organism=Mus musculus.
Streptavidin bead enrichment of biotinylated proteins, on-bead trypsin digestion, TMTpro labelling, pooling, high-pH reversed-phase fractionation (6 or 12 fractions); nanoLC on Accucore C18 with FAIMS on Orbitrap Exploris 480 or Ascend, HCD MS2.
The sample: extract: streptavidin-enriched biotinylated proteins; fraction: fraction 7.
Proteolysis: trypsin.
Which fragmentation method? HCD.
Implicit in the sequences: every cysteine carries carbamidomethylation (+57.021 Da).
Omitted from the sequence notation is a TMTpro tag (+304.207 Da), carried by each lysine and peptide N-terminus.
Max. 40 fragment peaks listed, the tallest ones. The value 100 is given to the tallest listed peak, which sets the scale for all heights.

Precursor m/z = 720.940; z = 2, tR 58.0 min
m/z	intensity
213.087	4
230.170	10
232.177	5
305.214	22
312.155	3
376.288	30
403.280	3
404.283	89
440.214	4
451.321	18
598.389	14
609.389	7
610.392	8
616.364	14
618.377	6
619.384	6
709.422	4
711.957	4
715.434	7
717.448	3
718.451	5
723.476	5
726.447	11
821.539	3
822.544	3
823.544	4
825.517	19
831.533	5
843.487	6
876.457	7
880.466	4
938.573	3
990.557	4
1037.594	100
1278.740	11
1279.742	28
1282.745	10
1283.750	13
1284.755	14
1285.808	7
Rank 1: VPDVQFK
P(correct): 0.98
Competing matches: -
Modified residues: only the fixed ones
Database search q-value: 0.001
Taxon: Mus musculus
Peak identities:
m/z 213.087: int(PD)
m/z 305.214: whole tag
m/z 312.155: int(PDV)
m/z 376.288: a1
m/z 404.283: b1
m/z 440.214: int(PDVQ)
m/z 451.321: y1
m/z 598.389: y2
m/z 616.364: b3
m/z 709.422: y3-NH3
m/z 715.434: b4
m/z 726.447: y3
m/z 825.517: y4
m/z 843.487: b5
m/z 990.557: b6
m/z 1037.594: y6
Further peaks fit a co-eluting peptide: VVDVIGTK (2+, m/z 719.96): y3 609.389, b3 618.377, b4 717.448, y5 821.539